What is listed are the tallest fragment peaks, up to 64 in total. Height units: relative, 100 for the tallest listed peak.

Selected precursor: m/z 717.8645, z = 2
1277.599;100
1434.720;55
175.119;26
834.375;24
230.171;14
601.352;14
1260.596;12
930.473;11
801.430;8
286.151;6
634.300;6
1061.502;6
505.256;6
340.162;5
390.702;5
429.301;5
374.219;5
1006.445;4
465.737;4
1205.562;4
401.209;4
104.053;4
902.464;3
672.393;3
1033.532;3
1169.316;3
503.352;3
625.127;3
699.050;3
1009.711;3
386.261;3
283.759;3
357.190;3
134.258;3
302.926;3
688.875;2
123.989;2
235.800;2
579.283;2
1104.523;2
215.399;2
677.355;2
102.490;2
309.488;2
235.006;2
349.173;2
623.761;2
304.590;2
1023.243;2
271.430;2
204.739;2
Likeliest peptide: AK[+229.1629]GDAEEMAQR (confidence 99%)
Mods: a TMT 6/10/11-plex tag on K2 | Mass error: +0.6 ppm | Explained intensity: 54% | Cleavages seen: 7 of 10 | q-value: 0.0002 | Source protein: Band 4.1-like protein 2 (Epb41l2, O70318) | Position in protein: 124-134 | Organism: Mus musculus | Order taken from the database: A1-K2, G3-D4, A9-Q10
Interpreted peaks: 104.053 -> immonium M | 175.119 -> y1 | 230.171 -> intact tag | 286.151 -> y2-17 | 357.190 -> y3-17 | 374.219 -> y3 | 429.301 -> b2 | 465.737 -> b7^2 | 505.256 -> y4 | 601.352 -> b4 | 634.300 -> y5 | 672.393 -> b5 | 801.430 -> b6 | 834.375 -> y7 | 930.473 -> b7 | 1006.445 -> y9 | 1061.502 -> b8 | 1260.596 -> b10 | 1434.720 -> precursor

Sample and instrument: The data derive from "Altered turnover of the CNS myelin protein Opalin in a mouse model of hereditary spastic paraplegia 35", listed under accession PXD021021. Sampled organism(s): Mus musculus. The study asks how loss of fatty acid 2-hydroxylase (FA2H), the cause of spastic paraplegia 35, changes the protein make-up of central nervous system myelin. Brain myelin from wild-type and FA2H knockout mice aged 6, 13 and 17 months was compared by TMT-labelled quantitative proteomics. Sample details: material: brain myelin; mixed conditions: wild type and FA2H knockout at 6, 13 and 17 months. Proteins were digested with trypsin. The instrument in this experiment was LTQ Orbitrap Velos. Charge deconvolution was applied to those fragments whose charge was readable.